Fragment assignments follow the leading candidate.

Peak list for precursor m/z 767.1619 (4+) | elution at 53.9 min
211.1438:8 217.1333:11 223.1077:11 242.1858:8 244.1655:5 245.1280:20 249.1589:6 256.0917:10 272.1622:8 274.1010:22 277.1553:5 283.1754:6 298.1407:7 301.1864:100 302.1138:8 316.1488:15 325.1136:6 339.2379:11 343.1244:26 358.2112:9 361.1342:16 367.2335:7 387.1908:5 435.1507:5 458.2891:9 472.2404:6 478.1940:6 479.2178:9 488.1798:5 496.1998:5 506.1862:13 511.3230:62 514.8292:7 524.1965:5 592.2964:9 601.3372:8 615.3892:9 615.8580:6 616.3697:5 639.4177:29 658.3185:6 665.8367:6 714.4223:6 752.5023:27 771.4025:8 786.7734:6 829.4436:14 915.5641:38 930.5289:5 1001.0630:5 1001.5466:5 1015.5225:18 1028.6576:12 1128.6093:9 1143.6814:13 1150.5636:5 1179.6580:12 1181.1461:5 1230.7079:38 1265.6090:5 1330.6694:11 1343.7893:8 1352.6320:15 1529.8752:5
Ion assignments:
301.1864 y3 +PGK
511.3230 y5 +PL
639.4177 y6 +K
752.5023 y7 +L
915.5641 y8 +Y
458.2891 y8^2+
1028.6576 y9 +I
514.8292 y9^2+
1143.6814 y10 +D
1230.7079 y11 +S
615.8580 y11^2+
1343.7893 y12 +L
1529.8752 y13 +W
1001.0630 y17^2+
1179.6580 y20^2+ +PFI
786.7734 y20^3+
272.1622 b3 +ALS
387.1908 b4 +D
283.1754 y3-18
244.1655 a3
211.1438 PL internal
217.1333 PF-28 internal
242.1858 IK internal
245.1280 PF internal
249.1589 IY-28 internal
256.0917 SDA-18 internal
274.1010 SDA internal
277.1553 IY internal
298.1407 LSD-18 internal
302.1138 DW internal
316.1488 LSD internal
339.2379 LKP internal
358.2112 PFI internal
361.1342 SDAS internal
472.2404 KDID internal
601.3372 PFIKD internal
714.4223 PFIKDI internal
Rank 1: ALSDASYPFIKDIDWLSDIYLKPLPGK
How sure: secure, 99%
PTMs: none; Theoretical neutral mass: 3064.6161 Da; Explained intensity: 71%; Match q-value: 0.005; Measured neutral mass: 3064.618 Da

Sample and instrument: Proteolysis: trypsin. Mass spectrometer Q Exactive, fragmentation HCD.